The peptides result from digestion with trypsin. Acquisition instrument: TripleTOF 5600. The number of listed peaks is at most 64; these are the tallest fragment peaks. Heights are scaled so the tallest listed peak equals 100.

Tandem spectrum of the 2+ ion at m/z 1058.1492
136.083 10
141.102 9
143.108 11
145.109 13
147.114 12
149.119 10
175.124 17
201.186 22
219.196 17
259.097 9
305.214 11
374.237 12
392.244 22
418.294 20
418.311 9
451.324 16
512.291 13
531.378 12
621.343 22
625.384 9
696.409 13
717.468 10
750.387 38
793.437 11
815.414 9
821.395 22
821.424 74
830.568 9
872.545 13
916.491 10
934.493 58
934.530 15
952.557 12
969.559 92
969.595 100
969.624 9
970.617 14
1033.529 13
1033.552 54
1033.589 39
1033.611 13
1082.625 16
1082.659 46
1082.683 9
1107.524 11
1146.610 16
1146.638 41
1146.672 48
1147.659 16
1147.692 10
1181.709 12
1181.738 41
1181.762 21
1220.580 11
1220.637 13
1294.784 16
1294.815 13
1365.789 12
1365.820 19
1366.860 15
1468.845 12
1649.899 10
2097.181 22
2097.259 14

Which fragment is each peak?
y8 at 872.545, y9 at 969.595, y10 at 1082.683, y11 at 1181.738, y12 at 1294.815, b1 at 392.244, b3 at 621.343, b4 at 750.387, b5 at 821.424, b6 at 934.530, b7 at 1033.589, b8 at 1146.672, y9-NH3 at 952.557, b6-H2O at 916.491, a5 at 793.437, int(PPFVA) at 512.291, whole tag at 305.214

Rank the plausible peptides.
[+304.2054]-STQEAIVLPPFVALAVR, 0.99

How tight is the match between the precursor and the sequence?
Computed m/z 1058.1276, giving +20.4 ppm error.